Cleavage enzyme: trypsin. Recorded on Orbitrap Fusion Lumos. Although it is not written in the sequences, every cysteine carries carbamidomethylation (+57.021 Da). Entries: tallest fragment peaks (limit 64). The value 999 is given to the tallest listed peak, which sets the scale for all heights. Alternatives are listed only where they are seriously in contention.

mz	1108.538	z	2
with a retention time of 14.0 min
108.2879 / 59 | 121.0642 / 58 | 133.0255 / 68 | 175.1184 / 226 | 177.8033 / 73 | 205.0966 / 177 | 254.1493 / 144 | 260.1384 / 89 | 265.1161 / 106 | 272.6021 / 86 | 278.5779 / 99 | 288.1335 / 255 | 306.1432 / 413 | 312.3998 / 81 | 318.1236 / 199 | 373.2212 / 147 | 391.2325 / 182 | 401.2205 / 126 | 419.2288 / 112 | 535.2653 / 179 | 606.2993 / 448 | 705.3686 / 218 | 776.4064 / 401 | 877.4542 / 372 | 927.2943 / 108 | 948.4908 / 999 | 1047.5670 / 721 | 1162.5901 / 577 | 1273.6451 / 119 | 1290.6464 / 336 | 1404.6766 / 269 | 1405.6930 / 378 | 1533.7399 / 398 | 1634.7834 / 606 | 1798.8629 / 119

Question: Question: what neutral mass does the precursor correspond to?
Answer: The value is 2215.061 Da, the product of (m/z − 1.00728) and 2.

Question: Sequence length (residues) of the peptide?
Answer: Residue count: 20.

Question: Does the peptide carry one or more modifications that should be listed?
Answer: No, there is none to report.

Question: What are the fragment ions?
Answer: [(175.1184, "y1"), (205.0966, "b2"), (265.1161, "internal-YT"), (288.1335, "b3-H2O"), (306.1432, "b3"), (318.1236, "y2-NH3"), (391.2325, "a4"), (401.2205, "b4-H2O"), (419.2288, "b4"), (535.2653, "y4"), (606.2993, "y5"), (705.3686, "y6"), (776.4064, "y7"), (877.4542, "y8"), (948.4908, "y9"), (1047.5670, "y10"), (1162.5901, "y11"), (1290.6464, "y12"), (1404.6766, "y13"), (1533.7399, "y14"), (1634.7834, "y15")]

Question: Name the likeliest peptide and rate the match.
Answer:
* FGTLYTENQDVATAVASLCR [firm]

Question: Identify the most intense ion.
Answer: m/z 948.4908 is y9: the last 9 residues (ATAVASLCR), charge 1+.

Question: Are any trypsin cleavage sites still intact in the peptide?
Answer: Zero missed sites.

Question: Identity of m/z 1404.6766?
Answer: The ion y13 accounts for m/z 1404.6766: the last 13 residues (NQDVATAVASLCR), charge 1+.

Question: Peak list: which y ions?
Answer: y1, y4, y5, y6, y7, y8, y9, y10, y11, y12, y13, y14 and y15.